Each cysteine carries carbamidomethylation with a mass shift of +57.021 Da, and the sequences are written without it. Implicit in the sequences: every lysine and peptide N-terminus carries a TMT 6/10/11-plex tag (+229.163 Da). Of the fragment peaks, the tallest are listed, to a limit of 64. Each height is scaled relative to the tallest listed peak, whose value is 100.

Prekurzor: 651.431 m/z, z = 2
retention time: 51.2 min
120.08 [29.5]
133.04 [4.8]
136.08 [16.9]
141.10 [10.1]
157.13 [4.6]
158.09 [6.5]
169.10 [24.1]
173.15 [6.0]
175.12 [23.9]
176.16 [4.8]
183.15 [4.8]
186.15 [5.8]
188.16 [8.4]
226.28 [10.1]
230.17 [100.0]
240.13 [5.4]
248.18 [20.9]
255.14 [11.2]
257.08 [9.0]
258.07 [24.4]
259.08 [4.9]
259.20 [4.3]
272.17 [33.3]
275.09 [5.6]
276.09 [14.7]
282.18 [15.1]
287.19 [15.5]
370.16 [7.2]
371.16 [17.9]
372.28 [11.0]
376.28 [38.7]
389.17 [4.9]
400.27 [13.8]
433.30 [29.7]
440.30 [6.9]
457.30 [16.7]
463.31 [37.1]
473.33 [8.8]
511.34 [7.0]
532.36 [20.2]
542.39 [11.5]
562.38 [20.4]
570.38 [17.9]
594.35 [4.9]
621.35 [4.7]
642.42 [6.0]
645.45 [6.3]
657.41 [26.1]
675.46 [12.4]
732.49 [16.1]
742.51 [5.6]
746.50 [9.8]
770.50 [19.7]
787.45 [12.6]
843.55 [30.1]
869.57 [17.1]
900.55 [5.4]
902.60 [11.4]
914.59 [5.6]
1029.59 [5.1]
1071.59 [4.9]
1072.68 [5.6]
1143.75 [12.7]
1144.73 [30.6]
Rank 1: GLGLSIVGK
Probability: 99%
Calculated monoisotopic mass: 1300.8484 Da
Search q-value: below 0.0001
Measured neutral mass: 1300.847 Da
Peak annotations:
| m/z | ion |
|---|---|
| 230.17 | tag ion |
| 259.20 | a1 |
| 287.19 | b1 |
| 372.28 | a2 |
| 376.28 | y1 |
| 400.27 | b2 |
| 433.30 | y2 |
| 457.30 | b3 |
| 532.36 | y3 |
| 542.39 | a4 |
| 570.38 | b4 |
| 642.42 | parent-H2O^2 |
| 645.45 | y4 |
| 657.41 | b5 |
| 732.49 | y5 |
| 770.50 | b6 |
| 869.57 | b7 |
| 902.60 | y7 |

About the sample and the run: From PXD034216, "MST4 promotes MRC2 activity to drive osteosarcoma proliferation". Sample species: Homo sapiens. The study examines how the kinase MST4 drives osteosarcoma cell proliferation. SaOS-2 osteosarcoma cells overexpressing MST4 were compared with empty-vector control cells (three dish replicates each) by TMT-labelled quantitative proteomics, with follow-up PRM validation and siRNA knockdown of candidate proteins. The sample: strain: SaOS-2; material: osteosarcoma cells; tmt mix: MST4 overexpression and empty vector control, three replicates each. Digestion was done with trypsin. Recorded with HCD fragmentation (instrument: Orbitrap Fusion).